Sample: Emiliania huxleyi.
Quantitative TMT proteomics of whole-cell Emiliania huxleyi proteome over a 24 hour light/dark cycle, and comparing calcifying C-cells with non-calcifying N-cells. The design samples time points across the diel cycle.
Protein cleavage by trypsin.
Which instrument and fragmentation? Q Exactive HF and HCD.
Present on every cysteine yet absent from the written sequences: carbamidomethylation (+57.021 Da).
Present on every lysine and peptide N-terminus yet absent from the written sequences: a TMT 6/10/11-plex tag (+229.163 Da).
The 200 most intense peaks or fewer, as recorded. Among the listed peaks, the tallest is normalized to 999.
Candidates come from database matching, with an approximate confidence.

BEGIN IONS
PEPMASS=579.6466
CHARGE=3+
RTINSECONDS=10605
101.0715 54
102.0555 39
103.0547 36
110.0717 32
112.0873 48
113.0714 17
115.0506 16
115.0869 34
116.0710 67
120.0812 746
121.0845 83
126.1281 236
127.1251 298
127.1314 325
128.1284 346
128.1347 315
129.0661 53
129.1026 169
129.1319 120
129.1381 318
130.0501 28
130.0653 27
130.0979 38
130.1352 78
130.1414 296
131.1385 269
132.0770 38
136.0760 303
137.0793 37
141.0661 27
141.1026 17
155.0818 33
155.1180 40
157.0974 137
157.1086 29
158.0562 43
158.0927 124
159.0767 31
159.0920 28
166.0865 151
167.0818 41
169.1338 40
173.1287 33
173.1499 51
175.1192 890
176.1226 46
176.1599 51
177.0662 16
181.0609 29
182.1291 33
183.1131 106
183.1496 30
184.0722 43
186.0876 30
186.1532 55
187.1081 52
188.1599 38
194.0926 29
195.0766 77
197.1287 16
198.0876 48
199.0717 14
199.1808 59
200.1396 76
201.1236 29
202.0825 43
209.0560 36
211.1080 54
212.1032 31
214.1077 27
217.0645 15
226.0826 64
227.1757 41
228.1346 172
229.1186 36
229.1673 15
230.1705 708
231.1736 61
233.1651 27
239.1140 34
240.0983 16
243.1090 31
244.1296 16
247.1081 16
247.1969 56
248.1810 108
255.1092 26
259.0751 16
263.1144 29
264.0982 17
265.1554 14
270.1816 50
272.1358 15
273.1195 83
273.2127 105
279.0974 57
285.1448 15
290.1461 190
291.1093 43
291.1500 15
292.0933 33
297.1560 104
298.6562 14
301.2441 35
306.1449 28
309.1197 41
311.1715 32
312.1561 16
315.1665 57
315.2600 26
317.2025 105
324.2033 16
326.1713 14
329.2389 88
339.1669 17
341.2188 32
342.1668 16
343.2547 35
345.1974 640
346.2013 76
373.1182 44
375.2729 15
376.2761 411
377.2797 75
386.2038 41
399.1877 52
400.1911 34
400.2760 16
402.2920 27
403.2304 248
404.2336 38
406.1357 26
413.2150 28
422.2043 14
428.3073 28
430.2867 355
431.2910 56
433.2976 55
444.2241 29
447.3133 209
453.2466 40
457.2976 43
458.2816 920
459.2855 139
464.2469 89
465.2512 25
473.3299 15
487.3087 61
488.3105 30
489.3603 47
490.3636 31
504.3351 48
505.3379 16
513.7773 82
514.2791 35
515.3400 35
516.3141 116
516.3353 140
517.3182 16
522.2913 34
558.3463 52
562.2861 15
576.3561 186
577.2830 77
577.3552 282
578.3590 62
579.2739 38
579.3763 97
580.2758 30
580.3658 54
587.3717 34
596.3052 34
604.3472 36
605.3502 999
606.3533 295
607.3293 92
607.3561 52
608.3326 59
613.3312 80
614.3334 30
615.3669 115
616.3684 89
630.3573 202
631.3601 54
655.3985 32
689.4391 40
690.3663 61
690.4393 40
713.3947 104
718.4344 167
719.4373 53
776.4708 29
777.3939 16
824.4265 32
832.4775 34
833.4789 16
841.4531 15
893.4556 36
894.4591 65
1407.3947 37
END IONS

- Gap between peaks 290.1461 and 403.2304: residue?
  Gap 113.0843: leucine or isoleucine (L/I), residue mass 113.0841.

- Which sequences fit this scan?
  * DLFINQM(ox)NLLDR 99%

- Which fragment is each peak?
  immonium Q: 101.07
immonium R-NH3: 112.09
immonium F: 120.08
immonium F isotope: 121.08
reporter ion: 126.13
reporter ion: 127.13
reporter ion: 127.13
reporter ion: 128.13
reporter ion: 128.13
reporter ion: 129.13
reporter ion: 129.14
reporter ion: 130.14
reporter ion: 130.14
reporter ion: 131.14
y1-H2O+: 157.11
y1-NH3+: 158.09
y1+: 175.12
y1+ isotope: 176.12
LL-CO internal: 199.18
IN-CO internal: 200.14
LD-CO internal: 201.12
LL internal: 227.18
IN internal: 228.13
LD internal: 229.12
cleaved tag: 230.17
cleaved tag isotope: 231.17
NQ internal: 243.11
y2-H2O+: 272.14
y2-NH3+: 273.12
y2+: 290.15
y2+ isotope: 291.15
a1+: 317.20
NLL internal: 341.22
b1+: 345.20
b1+ isotope: 346.20
y3-NH3+: 386.20
y3+: 403.23
y3+ isotope: 404.23
a2+: 430.29
a2+ isotope: 431.29
y7-H2O++: 444.22
b2+: 458.28
b2+ isotope: 459.29
y4+: 516.31
y4+ isotope: 517.32
a3+: 577.36
a3+ isotope: 578.36
b3+: 605.35
b3+ isotope: 606.35
b3+ 2nd isotope: 607.36
y5-NH3+: 613.33
y5-NH3+ isotope: 614.33
y5+: 630.36
y5+ isotope: 631.36
a4+: 690.44
y6-CH4SO+: 713.39
b4+: 718.43
b4+ isotope: 719.44
y6+: 777.39
b5+: 832.48
b5+ isotope: 833.48
y7-CH4SO+: 841.45

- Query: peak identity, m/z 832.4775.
  For m/z 832.4775, the assignment is b5+: the first 5 residues (DLFIN), charge 1+.